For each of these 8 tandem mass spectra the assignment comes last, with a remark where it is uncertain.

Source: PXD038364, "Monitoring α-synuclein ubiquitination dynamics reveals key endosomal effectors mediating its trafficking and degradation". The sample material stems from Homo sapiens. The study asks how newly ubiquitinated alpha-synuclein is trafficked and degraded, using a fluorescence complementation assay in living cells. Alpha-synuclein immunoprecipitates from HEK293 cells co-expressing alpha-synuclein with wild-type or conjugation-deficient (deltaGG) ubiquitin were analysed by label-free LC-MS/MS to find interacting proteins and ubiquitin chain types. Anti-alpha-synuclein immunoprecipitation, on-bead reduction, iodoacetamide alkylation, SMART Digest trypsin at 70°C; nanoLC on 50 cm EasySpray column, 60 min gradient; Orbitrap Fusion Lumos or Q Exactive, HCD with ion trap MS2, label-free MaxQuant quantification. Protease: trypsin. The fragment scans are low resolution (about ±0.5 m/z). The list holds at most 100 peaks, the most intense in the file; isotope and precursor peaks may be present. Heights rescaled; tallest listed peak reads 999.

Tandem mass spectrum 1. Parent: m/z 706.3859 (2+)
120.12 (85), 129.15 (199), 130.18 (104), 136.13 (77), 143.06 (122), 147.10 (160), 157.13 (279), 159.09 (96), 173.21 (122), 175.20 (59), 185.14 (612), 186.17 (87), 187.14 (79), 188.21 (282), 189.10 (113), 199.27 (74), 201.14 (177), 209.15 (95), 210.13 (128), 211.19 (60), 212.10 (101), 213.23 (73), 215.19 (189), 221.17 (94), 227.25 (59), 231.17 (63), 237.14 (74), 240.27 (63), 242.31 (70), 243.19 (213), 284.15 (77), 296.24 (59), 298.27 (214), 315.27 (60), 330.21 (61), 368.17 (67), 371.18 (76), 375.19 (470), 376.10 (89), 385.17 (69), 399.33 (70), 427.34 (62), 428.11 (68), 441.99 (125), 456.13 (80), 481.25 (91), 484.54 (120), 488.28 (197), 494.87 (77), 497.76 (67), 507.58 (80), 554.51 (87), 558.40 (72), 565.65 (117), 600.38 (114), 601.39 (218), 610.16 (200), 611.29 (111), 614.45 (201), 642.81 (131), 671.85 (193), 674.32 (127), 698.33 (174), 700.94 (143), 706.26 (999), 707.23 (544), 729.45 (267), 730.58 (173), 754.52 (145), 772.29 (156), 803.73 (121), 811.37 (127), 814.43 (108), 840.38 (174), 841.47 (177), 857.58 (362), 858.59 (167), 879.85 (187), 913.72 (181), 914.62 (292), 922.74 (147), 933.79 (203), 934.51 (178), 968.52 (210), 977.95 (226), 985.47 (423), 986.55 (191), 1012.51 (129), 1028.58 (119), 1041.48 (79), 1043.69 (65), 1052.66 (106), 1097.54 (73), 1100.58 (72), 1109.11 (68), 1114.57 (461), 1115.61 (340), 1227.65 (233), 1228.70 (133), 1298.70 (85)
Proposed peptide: LALEQQQLIC[+125.0477]K (highly likely, 90%)
Protein: Calcium homeostasis endoplasmic reticulum protein (CHERP, Q8IWX8)
Measured neutral mass: 1410.757 Da
Fragment annotation:
185.14 b(2)
375.19 y(2)
1114.57 y(8)
985.47 y(7)
857.58 y(6)
1115.61 y(8) iso1
157.13 a(2)
729.45 y(5)
1227.65 y(9)
601.39 y(4)
298.27 b(3)
614.45 y(9)^2
129.15 y(1)-H2O
488.28 y(3)
986.55 y(7) iso1
858.59 y(6) iso1
147.10 y(1)
1228.70 y(9) iso1
811.37 b(7)
376.10 y(2) iso1
1298.70 y(10)
1097.54 y(8)-NH3
399.33 a(4)
427.34 b(4)

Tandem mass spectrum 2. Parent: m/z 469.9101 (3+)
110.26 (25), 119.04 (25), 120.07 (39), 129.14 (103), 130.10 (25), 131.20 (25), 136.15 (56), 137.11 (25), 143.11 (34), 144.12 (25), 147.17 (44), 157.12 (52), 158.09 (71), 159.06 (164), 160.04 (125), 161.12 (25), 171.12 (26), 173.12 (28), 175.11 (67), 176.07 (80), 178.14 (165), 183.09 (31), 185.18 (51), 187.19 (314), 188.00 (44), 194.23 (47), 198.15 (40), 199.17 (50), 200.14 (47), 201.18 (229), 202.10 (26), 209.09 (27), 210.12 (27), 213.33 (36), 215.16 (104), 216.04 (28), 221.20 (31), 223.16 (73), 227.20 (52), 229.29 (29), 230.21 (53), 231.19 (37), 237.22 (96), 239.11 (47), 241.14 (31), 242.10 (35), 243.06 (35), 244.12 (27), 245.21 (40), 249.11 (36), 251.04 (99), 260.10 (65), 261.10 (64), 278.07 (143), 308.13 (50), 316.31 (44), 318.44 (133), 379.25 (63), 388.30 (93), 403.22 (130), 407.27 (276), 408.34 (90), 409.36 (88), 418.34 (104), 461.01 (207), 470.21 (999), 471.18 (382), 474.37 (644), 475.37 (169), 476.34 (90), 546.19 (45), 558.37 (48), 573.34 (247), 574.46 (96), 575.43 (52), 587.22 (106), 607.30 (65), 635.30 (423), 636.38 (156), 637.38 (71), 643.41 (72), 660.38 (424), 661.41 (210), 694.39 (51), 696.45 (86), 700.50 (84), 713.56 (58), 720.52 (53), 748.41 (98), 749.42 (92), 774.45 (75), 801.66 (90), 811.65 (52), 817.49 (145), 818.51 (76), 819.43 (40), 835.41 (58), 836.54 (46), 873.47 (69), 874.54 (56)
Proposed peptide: HIGVC[+125.0477]ISVANNR (about even, 45%) / HLGVC[+125.0477]ISVANNR (about even, 45%)
Measured neutral mass: 1406.708 Da
Fragment annotation (first sequence):
474.37 y(4)
660.38 y(6)
635.30 b(5)
407.27 b(4)
573.34 y(5)
661.41 y(6) iso1
475.37 y(4) iso1
636.38 b(5) iso1
318.44 b(5)^2
403.22 y(3)
418.34 b(7)^2
748.41 b(6)
574.46 y(5) iso1
408.34 b(4) iso1
223.16 a(2)
158.09 y(1)-NH3
175.11 y(1)
607.30 a(5)
835.41 b(7)
157.12 y(1)-H2O
308.13 b(3)

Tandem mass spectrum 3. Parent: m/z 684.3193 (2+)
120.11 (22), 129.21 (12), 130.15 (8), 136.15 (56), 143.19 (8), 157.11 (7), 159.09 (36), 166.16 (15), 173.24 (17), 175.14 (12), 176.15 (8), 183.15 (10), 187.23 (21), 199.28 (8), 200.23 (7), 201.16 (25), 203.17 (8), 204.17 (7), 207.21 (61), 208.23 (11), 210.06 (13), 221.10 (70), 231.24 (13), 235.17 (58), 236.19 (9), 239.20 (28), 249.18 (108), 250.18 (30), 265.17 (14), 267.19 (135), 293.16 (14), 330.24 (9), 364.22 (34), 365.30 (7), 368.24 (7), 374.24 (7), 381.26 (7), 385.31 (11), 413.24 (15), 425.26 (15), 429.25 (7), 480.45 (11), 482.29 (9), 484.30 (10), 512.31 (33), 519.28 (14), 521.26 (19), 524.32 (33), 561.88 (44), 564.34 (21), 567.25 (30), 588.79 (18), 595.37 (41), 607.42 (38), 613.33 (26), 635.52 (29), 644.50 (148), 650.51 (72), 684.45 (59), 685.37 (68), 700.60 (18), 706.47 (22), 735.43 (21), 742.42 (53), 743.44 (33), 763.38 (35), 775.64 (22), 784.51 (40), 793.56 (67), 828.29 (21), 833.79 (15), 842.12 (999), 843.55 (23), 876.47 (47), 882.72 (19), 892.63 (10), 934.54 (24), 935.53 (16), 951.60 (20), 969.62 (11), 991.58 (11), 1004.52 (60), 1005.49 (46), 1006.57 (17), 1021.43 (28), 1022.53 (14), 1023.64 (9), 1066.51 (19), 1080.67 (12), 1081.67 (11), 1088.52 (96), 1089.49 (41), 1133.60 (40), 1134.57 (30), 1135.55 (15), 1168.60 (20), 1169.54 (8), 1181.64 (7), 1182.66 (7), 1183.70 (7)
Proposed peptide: AYEYVEC[+125.0477]PIR (highly likely, 90%)
Protein: Holocytochrome c-type synthase (HCCS, P53701)
Measured neutral mass: 1366.624 Da
Fragment annotation:
207.21 a(2)
1004.52 y(7)
235.17 b(2)
136.15 imm(Y)
742.42 y(5)
1005.49 y(7) iso1
595.37 y(4)-H2O
1133.60 y(8)
364.22 b(3)
743.44 y(5) iso1
1134.57 y(8) iso1
613.33 y(4)
365.30 b(3) iso1

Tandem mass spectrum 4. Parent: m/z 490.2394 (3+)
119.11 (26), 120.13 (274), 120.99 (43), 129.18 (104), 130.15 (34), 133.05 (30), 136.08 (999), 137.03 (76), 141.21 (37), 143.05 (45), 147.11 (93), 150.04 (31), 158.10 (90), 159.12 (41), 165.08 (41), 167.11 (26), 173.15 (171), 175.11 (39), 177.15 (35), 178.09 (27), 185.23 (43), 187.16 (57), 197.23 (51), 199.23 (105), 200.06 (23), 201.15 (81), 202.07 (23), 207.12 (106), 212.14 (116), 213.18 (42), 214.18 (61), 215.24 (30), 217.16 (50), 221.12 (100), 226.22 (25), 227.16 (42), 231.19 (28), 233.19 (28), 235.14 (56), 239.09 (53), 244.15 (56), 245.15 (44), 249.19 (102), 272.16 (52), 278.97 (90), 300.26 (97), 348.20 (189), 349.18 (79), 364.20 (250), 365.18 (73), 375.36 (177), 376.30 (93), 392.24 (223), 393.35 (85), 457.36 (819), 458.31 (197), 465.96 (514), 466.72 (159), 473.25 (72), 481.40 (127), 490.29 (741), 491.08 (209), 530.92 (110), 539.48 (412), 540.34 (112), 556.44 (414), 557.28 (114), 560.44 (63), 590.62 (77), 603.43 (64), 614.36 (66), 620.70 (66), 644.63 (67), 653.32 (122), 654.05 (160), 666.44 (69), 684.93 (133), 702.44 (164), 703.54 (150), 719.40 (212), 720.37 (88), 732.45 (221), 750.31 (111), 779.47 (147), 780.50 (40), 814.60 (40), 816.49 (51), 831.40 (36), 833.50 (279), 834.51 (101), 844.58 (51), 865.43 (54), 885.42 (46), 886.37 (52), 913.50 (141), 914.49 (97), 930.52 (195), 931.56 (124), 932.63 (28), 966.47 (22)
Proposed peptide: YC[+125.0477]FPNYVGRPK (highly likely, 90%)
Measured neutral mass: 1467.696 Da
Fragment annotation:
136.08 imm(Y)
457.36 y(4)
465.96 y(8)^2
556.44 y(5)
539.48 y(9)^2
833.50 y(7)
120.13 imm(F)
364.20 a(2)
392.24 b(2)
719.40 y(6)
458.31 y(4) iso1
930.52 y(8)
913.50 b(6)
931.56 y(8) iso1
557.28 y(5) iso1
750.31 b(5)
129.18 y(1)-H2O
834.51 y(7) iso1
914.49 b(6) iso1
147.11 y(1)
278.97 y(5)^2
720.37 y(6) iso1
244.15 y(2)

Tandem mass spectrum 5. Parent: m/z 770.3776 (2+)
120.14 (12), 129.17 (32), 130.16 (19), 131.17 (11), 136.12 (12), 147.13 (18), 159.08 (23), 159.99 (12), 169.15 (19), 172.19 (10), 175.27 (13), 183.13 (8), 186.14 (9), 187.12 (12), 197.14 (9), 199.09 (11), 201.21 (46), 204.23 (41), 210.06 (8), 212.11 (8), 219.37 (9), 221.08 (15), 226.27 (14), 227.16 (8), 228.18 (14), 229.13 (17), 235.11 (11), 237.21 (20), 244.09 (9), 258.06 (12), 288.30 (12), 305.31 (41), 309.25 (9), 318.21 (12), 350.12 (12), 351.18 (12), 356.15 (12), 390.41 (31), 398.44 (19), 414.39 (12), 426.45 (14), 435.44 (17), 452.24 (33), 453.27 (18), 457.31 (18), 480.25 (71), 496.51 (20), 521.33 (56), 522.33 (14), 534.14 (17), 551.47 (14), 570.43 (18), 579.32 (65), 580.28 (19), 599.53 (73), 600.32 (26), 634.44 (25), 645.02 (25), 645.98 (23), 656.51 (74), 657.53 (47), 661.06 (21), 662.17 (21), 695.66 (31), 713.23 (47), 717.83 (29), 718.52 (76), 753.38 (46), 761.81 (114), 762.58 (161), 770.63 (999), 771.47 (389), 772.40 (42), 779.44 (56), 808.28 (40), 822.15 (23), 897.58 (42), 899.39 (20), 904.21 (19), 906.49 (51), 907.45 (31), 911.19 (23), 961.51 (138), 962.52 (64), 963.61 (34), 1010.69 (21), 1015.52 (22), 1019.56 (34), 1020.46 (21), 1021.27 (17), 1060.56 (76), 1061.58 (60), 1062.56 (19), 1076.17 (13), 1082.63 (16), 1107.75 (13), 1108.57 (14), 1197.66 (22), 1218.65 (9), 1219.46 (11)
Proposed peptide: DLNHVC[+125.0477]VISETGK (highly likely, 90%)
Protein: Hypoxanthine-guanine phosphoribosyltransferase (HPRT1, P00492)
Measured neutral mass: 1538.741 Da
Fragment annotation:
961.51 y(8)
761.81 prec-H2O^2
1060.56 y(9)
656.51 y(11)^2
599.53 y(10)^2
480.25 b(4)
579.32 b(5)
962.52 y(8) iso1
1061.58 y(9) iso1
521.33 y(5)
906.49 b(7)
201.21 a(2)
305.31 y(3)
204.23 y(2)
1019.56 b(8)
452.24 a(4)
129.17 y(1)-H2O
907.45 b(7) iso1
634.44 y(6)
1197.66 y(10)
1020.46 b(8) iso1
580.28 b(5) iso1
147.13 y(1)
229.13 b(2)
522.33 y(5) iso1
288.30 y(3)-NH3
187.12 y(2)-NH3
1218.65 b(10)-NH3
186.14 y(2)-H2O
212.11 b(2)-NH3

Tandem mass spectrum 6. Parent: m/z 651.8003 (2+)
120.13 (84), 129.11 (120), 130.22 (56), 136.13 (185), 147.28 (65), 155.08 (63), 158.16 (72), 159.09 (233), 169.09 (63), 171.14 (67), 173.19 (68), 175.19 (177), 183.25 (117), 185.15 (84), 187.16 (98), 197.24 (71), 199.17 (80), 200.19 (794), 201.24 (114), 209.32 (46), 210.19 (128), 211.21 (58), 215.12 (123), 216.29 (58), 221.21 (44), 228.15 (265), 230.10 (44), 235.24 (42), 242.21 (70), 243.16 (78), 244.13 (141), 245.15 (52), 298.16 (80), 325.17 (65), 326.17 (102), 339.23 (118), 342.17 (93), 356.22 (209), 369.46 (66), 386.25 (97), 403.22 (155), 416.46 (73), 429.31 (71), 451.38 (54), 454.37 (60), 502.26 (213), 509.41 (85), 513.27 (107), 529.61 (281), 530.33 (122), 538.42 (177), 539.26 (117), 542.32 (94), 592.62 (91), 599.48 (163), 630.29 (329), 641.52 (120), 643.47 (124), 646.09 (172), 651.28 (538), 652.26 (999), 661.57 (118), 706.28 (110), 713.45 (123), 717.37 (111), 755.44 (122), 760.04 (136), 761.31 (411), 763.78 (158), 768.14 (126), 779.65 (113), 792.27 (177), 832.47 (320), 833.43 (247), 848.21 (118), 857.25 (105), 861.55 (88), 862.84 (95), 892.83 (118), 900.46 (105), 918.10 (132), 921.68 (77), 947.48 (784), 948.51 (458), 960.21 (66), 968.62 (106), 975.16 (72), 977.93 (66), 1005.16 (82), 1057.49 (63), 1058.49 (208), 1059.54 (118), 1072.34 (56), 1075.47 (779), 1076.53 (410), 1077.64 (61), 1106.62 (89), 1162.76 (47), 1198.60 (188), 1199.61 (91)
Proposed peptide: NLQDAMQVC[+125.0477]R (highly likely, 90%)
Protein: T-complex protein 1 subunit gamma (CCT3, P49368)
Measured neutral mass: 1301.586 Da
Fragment annotation:
200.19 a(2)
947.48 y(7)
1075.47 y(8)
948.51 y(7) iso1
761.31 y(5)
1076.53 y(8) iso1
630.29 y(4)
832.47 y(6)
228.15 b(2)
502.26 y(3)
356.22 b(3)
1058.49 y(8)-NH3
175.19 y(1)
538.42 y(8)^2
403.22 y(2)
210.19 b(2)-H2O
1059.54 y(8)-NH3 iso1
339.23 b(3)-NH3
900.46 b(8)
542.32 b(5)
1057.49 y(8)-H2O
454.37 b(4)-NH3

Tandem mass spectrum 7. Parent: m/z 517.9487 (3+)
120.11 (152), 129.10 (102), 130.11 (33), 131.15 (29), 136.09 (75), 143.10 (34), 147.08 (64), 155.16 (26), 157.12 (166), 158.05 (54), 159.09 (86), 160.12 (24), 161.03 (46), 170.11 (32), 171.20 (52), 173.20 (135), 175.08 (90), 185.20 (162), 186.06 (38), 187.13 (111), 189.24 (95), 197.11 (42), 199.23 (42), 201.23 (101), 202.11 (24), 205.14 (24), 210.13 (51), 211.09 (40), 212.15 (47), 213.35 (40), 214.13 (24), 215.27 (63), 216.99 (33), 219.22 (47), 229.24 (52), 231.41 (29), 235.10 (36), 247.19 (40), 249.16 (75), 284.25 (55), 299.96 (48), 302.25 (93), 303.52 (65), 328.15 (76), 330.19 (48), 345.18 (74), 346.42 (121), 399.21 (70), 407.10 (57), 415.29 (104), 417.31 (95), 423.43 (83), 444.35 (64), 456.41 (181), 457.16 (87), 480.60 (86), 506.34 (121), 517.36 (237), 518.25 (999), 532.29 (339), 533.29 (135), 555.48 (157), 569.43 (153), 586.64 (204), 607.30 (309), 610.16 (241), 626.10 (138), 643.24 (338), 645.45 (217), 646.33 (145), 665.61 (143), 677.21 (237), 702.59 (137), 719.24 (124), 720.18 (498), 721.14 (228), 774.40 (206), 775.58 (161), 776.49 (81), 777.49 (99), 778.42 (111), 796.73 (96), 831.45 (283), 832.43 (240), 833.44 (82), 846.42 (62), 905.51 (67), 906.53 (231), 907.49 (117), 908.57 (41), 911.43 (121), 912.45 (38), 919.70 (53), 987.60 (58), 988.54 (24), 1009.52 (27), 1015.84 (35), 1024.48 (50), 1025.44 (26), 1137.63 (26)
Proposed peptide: LSTLILHGGGTVC[+125.0477]R (highly likely, 90%)
Protein: Telomeric repeat-binding factor 2-interacting protein 1 (TERF2IP, Q9NYB0)
Measured neutral mass: 1550.824 Da
Fragment annotation:
720.18 y(13)^2
774.40 y(7)
456.41 y(8)^2
157.12 y(1)-H2O
569.43 y(10)^2
626.10 y(11)^2
173.20 a(2)
911.43 y(8)
778.42 b(7)
415.29 b(4)
201.23 b(2)
302.25 b(3)
175.08 y(1)
480.60 y(13)^3
284.25 b(3)-H2O
1024.48 y(9)
912.45 y(8) iso1
1137.63 y(10)
1025.44 y(9) iso1

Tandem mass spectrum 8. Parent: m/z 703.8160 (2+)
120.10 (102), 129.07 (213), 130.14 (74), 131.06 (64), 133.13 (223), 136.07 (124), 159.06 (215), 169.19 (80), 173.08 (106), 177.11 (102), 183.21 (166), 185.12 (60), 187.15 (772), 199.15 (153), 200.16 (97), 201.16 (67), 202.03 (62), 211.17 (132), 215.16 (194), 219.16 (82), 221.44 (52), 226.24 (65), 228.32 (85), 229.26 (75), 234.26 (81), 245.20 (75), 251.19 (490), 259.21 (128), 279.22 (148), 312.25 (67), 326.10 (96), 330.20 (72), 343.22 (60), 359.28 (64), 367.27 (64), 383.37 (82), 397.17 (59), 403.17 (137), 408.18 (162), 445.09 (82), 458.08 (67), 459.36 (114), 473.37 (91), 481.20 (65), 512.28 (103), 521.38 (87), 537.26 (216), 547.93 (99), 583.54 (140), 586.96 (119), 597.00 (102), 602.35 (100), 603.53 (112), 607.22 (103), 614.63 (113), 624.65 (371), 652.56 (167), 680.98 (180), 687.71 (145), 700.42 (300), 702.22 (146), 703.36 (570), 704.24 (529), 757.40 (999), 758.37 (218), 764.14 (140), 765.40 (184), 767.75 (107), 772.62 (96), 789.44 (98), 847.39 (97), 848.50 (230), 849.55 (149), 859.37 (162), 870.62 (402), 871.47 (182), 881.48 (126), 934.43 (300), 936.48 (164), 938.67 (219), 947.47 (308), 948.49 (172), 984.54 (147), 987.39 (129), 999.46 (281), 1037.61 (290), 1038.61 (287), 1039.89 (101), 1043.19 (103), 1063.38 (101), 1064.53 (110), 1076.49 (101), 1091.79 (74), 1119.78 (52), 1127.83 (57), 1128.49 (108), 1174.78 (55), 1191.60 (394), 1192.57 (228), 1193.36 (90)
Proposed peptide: DYEEIGPSIC[+125.0477]R (highly likely, 90%)
Protein: Actin-related protein 3 (ACTR3, P61158)
Measured neutral mass: 1405.617 Da
Fragment annotation:
757.40 y(6)
251.19 a(2)
870.62 y(7)
700.42 y(5)
999.46 y(8)
758.37 y(6) iso1
537.26 b(4)
871.47 y(7) iso1
408.18 b(3)
279.22 b(2)
403.17 y(2)
136.07 imm(Y)
1128.49 y(9)